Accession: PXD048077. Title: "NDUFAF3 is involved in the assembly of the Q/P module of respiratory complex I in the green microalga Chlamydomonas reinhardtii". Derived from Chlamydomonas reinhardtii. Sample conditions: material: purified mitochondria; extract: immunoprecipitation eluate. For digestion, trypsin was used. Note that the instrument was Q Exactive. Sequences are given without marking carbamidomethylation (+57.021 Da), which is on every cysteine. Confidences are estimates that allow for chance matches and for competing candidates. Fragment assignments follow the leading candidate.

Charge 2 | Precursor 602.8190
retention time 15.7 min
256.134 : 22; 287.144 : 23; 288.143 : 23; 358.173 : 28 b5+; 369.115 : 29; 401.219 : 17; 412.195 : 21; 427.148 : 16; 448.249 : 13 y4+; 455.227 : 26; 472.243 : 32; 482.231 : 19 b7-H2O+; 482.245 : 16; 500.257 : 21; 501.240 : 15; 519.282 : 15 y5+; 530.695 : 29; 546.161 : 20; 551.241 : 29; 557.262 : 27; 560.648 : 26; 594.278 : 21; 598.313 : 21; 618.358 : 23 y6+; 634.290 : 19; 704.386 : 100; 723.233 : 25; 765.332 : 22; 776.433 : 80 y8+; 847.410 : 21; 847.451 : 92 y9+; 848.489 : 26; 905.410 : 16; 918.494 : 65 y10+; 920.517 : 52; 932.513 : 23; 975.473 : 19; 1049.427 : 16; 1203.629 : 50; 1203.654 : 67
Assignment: SAGAAAASVASVRS 0.90
Theoretical neutral mass: 1203.6208 Da; Error: +2.2 ppm; Cleavages seen: 6 of 13; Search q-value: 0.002; Source protein: Peptidyl-prolyl cis-trans isomerase (CHLRE_13g588100v5, A8HUU9); Residues: 212-225; Peptide ends: one end was not made by the enzyme; Order not fixed by the main ion series: S1-A4, A7-S8, S11-S14